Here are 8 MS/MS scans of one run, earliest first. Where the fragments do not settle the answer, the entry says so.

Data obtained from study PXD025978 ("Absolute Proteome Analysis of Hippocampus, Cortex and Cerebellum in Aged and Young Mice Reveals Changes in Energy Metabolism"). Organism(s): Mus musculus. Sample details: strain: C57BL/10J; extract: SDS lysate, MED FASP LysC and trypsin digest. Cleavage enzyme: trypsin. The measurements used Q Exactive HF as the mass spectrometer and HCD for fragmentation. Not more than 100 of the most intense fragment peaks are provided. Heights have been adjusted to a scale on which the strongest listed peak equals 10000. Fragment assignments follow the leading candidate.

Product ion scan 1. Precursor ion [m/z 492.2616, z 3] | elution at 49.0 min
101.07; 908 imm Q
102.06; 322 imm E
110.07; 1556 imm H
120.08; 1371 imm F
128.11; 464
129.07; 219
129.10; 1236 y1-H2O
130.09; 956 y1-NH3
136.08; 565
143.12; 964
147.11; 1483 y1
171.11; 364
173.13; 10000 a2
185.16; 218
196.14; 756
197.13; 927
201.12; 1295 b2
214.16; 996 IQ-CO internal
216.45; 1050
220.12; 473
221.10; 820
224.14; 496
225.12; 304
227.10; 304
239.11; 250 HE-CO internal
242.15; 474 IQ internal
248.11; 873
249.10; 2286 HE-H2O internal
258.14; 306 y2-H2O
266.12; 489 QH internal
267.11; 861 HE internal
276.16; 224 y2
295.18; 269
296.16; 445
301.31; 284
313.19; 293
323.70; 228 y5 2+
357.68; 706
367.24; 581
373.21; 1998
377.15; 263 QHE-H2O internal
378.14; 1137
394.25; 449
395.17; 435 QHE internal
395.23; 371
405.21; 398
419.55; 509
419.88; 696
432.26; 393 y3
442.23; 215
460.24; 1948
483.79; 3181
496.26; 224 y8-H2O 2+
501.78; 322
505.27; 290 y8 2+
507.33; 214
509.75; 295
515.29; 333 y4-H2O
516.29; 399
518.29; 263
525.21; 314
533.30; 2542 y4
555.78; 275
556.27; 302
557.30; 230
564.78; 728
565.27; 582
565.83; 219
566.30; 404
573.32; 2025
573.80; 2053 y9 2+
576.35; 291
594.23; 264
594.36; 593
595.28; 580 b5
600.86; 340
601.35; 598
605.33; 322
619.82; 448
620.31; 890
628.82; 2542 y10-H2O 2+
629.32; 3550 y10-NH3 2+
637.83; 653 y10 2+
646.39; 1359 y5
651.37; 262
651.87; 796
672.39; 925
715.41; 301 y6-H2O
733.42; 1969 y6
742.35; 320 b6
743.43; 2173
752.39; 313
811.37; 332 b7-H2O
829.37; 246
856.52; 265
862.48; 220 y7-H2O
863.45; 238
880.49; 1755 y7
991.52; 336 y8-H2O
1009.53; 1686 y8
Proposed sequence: SIQHEFSLTREK - secure

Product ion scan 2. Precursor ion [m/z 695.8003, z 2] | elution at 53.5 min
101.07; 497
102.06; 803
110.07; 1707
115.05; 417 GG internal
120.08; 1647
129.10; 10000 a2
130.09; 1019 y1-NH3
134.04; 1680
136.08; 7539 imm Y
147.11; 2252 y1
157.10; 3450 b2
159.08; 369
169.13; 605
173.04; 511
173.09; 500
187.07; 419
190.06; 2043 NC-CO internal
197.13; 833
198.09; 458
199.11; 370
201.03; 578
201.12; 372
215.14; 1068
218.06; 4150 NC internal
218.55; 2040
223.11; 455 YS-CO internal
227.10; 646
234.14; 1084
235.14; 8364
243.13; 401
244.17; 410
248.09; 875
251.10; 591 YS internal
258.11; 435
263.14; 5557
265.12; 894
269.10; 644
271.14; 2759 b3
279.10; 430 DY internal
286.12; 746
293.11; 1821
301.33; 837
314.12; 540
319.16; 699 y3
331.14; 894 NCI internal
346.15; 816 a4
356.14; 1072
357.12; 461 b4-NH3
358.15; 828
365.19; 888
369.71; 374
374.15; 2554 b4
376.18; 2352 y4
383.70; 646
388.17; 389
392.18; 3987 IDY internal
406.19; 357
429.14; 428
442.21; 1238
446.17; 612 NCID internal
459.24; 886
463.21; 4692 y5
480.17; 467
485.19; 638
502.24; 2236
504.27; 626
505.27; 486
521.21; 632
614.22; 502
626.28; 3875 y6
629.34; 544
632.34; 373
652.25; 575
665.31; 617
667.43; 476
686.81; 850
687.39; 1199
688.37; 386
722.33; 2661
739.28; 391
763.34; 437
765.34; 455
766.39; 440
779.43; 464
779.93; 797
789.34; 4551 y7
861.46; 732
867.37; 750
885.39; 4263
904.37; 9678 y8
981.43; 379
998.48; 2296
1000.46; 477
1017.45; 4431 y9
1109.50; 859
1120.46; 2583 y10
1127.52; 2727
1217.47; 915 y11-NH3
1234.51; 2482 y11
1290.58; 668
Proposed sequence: GVNCIDYYSGGDK - secure

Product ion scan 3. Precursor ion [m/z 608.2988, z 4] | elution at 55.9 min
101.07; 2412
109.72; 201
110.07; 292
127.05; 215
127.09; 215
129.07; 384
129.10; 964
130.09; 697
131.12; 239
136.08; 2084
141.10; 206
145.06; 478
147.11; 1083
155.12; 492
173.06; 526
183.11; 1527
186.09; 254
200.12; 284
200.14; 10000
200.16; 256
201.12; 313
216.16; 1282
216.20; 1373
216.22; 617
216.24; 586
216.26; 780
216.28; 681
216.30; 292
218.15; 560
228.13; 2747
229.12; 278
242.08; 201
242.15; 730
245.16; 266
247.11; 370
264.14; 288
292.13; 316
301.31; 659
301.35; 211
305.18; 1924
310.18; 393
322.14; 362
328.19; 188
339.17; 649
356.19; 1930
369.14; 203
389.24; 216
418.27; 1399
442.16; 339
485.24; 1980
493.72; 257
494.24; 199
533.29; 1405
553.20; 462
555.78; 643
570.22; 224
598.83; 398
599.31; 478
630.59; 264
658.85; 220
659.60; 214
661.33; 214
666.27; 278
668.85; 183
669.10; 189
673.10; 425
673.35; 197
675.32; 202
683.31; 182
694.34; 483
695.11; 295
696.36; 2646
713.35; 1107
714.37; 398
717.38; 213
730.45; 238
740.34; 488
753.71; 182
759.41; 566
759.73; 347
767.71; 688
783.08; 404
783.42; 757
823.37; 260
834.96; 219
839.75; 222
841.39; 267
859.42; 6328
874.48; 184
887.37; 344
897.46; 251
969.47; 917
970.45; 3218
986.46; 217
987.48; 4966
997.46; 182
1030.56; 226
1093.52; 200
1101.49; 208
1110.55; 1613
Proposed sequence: unknown

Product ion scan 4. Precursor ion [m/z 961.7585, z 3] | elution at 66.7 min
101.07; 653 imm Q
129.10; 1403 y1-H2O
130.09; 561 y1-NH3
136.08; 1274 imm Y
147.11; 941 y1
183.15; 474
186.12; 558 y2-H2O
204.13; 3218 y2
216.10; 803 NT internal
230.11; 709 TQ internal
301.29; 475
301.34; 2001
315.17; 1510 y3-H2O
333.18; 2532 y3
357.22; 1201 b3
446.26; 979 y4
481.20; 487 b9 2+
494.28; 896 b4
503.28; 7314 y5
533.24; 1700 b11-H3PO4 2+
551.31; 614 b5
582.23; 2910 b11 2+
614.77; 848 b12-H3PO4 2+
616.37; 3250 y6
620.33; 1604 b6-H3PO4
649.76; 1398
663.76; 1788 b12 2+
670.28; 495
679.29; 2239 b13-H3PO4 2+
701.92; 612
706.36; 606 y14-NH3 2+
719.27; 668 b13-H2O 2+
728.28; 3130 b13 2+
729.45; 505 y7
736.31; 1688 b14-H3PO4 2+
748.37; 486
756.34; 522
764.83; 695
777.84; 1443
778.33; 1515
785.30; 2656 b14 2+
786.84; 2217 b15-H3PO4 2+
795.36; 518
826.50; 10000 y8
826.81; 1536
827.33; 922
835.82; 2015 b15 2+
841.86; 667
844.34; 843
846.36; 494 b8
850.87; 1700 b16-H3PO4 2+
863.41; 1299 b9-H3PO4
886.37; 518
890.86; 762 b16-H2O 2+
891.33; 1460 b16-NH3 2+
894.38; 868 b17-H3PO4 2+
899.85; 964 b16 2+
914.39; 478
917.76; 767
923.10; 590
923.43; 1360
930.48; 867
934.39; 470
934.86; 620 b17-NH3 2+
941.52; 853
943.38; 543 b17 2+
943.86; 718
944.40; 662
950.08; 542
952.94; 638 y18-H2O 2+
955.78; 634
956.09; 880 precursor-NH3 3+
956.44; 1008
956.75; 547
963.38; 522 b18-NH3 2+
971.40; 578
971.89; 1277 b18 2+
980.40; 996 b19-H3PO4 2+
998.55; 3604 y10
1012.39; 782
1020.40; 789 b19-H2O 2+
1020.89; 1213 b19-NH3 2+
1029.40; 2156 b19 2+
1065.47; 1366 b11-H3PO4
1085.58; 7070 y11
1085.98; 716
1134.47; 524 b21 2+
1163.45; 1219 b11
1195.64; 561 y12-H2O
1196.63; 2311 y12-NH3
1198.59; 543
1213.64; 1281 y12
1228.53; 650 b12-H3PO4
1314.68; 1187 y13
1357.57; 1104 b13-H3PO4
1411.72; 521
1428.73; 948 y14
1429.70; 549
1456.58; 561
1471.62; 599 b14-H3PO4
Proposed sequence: LSRHGS[+79.9663]GADSDYENTQSGDPLLGLEGK - probable

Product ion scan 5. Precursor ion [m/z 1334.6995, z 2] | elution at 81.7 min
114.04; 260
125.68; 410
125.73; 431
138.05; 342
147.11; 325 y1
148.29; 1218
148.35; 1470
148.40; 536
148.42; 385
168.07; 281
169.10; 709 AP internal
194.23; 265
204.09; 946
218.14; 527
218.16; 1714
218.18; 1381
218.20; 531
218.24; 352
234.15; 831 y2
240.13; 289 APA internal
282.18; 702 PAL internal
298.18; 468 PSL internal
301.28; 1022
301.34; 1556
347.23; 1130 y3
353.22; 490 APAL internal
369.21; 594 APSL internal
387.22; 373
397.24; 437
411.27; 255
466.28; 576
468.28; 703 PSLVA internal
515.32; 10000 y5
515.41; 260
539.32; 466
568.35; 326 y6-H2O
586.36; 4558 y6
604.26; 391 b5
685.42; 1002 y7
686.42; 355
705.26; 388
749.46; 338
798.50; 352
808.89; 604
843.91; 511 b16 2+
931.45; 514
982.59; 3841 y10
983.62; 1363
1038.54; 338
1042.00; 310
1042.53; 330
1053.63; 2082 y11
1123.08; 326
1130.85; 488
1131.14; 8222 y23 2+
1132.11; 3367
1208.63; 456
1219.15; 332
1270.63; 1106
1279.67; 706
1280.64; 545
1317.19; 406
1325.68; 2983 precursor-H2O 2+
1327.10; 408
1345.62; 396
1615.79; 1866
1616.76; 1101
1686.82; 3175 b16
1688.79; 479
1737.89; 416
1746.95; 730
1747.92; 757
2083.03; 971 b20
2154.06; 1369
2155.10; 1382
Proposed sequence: EYDPVAARQGQETAVAPSLVAPALSK - probable

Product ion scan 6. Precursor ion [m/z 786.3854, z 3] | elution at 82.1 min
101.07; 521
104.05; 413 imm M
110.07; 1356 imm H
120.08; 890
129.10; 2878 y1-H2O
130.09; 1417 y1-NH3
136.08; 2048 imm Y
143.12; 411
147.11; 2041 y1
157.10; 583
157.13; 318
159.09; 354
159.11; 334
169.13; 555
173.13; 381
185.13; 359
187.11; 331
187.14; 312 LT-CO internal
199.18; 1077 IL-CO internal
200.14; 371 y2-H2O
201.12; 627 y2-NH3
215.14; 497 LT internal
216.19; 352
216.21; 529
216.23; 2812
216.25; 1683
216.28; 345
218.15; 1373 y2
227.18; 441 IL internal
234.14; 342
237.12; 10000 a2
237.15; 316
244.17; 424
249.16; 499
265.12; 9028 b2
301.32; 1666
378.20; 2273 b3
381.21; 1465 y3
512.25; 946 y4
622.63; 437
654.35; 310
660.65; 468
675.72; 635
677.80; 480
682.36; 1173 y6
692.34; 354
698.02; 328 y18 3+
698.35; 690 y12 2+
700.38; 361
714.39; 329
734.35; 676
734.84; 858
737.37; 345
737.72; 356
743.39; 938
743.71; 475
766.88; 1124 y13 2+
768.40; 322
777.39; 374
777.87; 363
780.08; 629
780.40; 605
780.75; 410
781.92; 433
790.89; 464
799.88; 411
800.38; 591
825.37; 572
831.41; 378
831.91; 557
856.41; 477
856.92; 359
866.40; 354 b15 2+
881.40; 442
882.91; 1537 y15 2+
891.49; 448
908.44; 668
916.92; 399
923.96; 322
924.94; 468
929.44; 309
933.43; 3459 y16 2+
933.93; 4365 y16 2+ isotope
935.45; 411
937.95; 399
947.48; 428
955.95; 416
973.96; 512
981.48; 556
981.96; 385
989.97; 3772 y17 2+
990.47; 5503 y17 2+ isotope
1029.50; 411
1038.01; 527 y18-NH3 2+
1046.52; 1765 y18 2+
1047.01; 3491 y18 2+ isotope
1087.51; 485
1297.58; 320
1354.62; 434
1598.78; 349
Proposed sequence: TYILTCEHDVLRDDGIMYAK at M+1 - secure

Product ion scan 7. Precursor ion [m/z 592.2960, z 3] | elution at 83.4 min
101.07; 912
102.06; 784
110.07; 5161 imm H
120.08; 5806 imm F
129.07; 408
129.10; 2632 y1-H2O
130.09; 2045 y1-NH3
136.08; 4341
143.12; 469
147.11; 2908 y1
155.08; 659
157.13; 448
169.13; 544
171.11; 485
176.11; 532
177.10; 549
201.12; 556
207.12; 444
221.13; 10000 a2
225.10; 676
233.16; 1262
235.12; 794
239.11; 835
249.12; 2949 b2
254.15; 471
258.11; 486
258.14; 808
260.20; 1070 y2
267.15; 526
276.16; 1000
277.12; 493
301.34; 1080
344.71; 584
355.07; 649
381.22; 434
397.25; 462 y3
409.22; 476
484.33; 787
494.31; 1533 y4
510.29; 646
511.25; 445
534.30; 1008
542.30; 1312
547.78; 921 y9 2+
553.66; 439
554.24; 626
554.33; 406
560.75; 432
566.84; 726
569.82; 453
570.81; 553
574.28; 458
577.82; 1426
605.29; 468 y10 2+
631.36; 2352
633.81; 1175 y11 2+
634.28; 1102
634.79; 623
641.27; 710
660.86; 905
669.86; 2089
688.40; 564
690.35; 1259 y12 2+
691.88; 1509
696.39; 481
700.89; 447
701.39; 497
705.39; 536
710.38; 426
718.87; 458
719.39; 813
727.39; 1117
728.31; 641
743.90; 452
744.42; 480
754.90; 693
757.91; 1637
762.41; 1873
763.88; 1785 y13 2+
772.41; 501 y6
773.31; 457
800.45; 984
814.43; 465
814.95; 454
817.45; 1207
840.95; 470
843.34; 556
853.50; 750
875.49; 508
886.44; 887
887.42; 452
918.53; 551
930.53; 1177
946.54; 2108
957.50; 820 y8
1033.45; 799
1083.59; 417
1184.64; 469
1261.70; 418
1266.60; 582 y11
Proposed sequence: TFFIGDHANMFPHLK - secure

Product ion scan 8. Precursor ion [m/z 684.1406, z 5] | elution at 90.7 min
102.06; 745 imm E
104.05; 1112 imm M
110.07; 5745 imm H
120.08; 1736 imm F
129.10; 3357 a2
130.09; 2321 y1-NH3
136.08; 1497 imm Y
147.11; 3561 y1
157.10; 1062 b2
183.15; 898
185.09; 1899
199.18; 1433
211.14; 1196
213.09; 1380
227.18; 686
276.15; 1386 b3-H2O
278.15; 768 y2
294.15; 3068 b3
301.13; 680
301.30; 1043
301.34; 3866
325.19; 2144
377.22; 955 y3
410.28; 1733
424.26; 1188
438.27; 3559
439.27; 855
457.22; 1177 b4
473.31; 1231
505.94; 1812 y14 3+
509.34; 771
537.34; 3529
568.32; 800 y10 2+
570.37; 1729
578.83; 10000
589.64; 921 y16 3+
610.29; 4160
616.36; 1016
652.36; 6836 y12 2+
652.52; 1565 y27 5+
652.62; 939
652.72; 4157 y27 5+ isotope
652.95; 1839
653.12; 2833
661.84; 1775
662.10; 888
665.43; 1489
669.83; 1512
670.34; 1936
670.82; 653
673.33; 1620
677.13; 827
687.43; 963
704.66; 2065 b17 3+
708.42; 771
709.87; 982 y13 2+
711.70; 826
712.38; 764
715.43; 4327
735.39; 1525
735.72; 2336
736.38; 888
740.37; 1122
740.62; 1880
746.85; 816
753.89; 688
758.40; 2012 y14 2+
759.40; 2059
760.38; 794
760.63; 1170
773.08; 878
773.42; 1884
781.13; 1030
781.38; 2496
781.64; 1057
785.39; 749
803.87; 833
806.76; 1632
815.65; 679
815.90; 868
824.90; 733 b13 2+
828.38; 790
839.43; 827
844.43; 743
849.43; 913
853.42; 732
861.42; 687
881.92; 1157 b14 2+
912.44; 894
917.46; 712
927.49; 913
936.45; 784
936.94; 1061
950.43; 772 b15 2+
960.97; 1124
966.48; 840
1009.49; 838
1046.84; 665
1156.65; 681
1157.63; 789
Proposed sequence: GVHYWELTIDRYDNHPDPAFGVARIDVMK at M+2 - probable